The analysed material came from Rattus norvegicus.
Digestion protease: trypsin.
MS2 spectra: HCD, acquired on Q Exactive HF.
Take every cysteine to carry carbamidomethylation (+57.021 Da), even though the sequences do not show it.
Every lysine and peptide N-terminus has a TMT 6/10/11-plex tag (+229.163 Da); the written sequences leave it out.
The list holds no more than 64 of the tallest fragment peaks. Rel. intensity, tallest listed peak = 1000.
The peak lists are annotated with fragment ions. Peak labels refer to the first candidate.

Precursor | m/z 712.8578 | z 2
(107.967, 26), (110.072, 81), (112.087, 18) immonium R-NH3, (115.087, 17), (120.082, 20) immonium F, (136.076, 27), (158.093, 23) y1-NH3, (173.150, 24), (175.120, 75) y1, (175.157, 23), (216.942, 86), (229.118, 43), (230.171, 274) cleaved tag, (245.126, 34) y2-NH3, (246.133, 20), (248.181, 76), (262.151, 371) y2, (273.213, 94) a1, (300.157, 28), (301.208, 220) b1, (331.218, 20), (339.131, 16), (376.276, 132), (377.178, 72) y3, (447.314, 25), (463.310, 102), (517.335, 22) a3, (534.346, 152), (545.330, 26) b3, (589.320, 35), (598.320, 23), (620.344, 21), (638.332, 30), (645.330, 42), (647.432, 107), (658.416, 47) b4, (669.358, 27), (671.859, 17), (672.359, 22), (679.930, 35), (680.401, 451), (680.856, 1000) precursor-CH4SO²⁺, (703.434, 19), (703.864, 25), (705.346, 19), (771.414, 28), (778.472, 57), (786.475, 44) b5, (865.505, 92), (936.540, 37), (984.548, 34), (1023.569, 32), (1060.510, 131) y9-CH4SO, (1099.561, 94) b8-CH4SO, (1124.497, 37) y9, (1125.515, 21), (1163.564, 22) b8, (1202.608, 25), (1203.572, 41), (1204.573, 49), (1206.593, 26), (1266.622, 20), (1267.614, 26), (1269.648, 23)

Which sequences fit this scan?
APFLQM(+15.99)DDSR - 0.99